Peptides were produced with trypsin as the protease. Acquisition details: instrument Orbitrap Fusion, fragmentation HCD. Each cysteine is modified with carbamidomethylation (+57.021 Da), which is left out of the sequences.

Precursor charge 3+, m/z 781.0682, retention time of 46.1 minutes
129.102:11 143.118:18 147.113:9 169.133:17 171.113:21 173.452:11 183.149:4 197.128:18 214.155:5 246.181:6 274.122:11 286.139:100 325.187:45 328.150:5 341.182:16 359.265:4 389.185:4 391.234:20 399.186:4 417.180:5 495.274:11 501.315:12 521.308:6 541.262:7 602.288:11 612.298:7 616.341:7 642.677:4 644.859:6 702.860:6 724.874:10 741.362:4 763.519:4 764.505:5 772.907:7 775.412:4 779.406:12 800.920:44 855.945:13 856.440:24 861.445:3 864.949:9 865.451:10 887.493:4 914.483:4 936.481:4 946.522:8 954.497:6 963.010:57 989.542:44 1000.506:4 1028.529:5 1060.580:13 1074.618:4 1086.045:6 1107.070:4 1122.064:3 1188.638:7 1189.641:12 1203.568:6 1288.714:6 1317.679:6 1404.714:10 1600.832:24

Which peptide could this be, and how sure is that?
1. VADMPVQPVSEQAPIYDRPTK (prob. 99%)

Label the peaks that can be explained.
129.102 = y1-H2O, 143.118 = a2, 147.113 = y1, 169.133 = int. PV-CO, 171.113 = b2, 197.128 = int. PV, 286.139 = b3, 325.187 = int. PVQ, 389.185 = a4, 417.180 = b4, 495.274 = y8^2+, 501.315 = y4, 521.308 = int. PVQPV, 541.262 = int. PVSEQ, 612.298 = int. PVSEQA, 616.341 = y5, 702.860 = y12^2+, 741.362 = b7, 779.406 = y6, 800.920 = y14^2+, 855.945 = y15-H2O^2+, 856.440 = y15-NH3^2+, 864.949 = y15^2+, 865.451 = y15^2+ isotope, 914.483 = y16^2+, 954.497 = y17-NH3^2+, 963.010 = y17^2+, 989.542 = y8, 1028.529 = y18^2+, 1060.580 = y9, 1086.045 = y19^2+, 1188.638 = y10, 1317.679 = y11, 1404.714 = y12, 1600.832 = y14